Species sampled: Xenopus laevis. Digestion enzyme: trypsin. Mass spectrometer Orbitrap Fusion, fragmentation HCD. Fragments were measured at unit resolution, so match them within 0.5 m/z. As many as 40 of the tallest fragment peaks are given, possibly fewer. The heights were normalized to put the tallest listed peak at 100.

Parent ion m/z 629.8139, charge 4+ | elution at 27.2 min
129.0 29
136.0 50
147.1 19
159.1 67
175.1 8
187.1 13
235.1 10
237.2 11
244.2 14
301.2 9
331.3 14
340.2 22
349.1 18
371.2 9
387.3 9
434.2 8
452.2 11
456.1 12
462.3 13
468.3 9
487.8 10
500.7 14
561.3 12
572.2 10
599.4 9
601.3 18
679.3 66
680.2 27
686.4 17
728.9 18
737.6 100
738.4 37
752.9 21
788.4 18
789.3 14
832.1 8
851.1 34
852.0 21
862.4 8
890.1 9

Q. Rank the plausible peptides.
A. NWRDKETTEGMGVAYVPNHIAK
Conf.: 99%

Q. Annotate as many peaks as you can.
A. 129.0 (y(1)-H2O); 136.0 (Y immonium); 147.1 (y(1)); 159.1 (W immonium); 301.2 (b(2)); 331.3 (y(3)); 340.2 (y(6)^2); 434.2 (y(12)^3); 468.3 (y(4)); 572.2 (b(4)); 679.3 (y(6)); 680.2 (y(6) isotope); 752.9 (b(13)^2); 788.4 (b(14)^2)

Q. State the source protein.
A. Gelsolin (gsn.L, A0A8J1LI29), residues 378 to 399 (other genes whose proteins hold it: 1).

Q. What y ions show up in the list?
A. y1, y3, y4, y6 and y12.

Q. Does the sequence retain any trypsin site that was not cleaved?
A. Uncut after R3 and K5; total 2.